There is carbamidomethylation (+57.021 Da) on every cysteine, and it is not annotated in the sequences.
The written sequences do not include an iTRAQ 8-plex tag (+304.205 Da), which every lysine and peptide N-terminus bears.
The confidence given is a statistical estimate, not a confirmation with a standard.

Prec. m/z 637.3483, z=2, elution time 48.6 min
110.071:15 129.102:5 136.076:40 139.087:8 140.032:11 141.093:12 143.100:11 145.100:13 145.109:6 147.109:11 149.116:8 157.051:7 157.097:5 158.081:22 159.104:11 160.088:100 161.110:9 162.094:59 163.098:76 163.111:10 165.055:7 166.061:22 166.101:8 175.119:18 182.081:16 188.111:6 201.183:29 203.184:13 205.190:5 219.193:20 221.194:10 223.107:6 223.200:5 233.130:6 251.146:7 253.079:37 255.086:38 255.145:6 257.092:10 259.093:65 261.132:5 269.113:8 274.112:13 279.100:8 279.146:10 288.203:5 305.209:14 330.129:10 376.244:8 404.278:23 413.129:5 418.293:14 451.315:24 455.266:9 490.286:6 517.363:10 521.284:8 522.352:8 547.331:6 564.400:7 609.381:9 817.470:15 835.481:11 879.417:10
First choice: VISSGSVASY
P(correct): 0.70
Fragment assignments: {"immonium Y": 136.076, "b1": 404.278, "y1": 182.081, "b6-H2O": 817.470, "b6": 835.481, "b2": 517.363, "y2": 269.113}

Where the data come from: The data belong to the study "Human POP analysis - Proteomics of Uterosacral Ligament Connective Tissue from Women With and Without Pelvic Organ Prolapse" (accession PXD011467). The analysed material came from Homo sapiens. Sample details: material: uterosacral ligament connective tissue. Enzyme: trypsin. MS used: Q Exactive.